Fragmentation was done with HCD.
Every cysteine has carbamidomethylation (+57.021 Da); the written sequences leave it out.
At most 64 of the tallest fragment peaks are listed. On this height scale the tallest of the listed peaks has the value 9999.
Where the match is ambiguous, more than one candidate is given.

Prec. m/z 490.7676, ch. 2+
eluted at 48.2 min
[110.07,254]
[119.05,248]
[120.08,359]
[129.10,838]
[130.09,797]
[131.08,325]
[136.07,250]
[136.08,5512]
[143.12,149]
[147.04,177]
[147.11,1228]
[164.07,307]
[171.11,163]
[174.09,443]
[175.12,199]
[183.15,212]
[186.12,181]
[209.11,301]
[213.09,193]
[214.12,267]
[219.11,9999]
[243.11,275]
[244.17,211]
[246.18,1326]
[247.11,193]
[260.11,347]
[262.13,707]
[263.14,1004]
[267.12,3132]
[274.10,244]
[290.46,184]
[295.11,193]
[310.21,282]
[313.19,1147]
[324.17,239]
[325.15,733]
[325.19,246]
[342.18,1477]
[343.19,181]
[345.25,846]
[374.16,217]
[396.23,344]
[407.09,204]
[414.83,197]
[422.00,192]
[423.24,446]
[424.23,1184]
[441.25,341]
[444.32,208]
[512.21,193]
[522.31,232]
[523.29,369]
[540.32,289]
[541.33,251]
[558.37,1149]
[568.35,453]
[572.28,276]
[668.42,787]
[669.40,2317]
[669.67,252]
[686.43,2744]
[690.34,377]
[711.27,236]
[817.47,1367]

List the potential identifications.
YMQNVVVK
Match confidence: 0.99

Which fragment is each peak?
y1+ +K = 147.11, y2+ +V = 246.18, y3+ +V = 345.25, y4+ +V = 444.32, y5+ +N = 558.37, y6+ +Q = 686.43, y7+ +M = 817.47, b2+ +YM = 295.11, y1-H2O+ = 129.10, y1-NH3+ = 130.09, y6-NH3+ = 669.40, a2+ = 267.12, internal NV-CO = 186.12, internal NV = 214.12, internal QN = 243.11, internal MQ = 260.11, internal NVV = 313.19, internal QNV = 342.18, internal QNVV = 441.25, imm(Y) = 136.08

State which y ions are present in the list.
y1, y2, y3, y4, y5, y6 and y7.